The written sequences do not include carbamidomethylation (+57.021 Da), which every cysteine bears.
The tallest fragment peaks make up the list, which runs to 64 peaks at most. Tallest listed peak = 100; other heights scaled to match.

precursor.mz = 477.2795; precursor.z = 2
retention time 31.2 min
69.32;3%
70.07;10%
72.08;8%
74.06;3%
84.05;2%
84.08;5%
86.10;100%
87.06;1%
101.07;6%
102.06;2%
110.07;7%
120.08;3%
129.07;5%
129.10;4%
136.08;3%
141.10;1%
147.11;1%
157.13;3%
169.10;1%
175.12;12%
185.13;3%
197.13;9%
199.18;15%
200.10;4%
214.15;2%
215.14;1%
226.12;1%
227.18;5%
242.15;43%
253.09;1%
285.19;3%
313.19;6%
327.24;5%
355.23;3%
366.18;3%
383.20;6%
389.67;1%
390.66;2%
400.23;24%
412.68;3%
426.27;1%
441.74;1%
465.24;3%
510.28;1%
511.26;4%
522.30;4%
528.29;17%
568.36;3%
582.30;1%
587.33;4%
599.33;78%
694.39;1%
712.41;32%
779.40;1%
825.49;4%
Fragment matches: imm P = 70.07, imm Q-NH3 = 84.05, imm L/I = 86.10, a2 = 101.07, b2 = 129.07, int AL-CO = 157.13, y1 = 175.12, int AL = 185.13, int LI-CO = 199.18, int AQ = 200.10, a3 = 214.15, int QP = 226.12, int LI = 227.18, b3 = 242.15, int IAQ = 313.19, a4 = 327.24, b4 = 355.23, y3-NH3 = 383.20, y3 = 400.23, b5 = 426.27, y4-H2O = 510.28, y4-NH3 = 511.26, y4 = 528.29, y5-NH3 = 582.30, y5 = 599.33, y6 = 712.41, y7 = 825.49
Call: GALIAQPQR
Probability: 99%
Mods: none
Calculated monoisotopic mass: 952.5454 Da
Error: -1.0 ppm
Observed mass: 952.544 Da
Stretches of unproven order: G1-A2, P7-Q8

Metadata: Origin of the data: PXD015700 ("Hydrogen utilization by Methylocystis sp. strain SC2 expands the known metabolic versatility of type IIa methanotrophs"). The specimen is from Methylocystis hydrogenophila. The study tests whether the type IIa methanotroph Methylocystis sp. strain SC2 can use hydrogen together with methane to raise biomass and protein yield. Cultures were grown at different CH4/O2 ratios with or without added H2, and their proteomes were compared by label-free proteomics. Conditions of this sample: strain: SC2; material: cells. The protein sample was treated with trypsin for digestion. For these measurements the instrument was Q Exactive.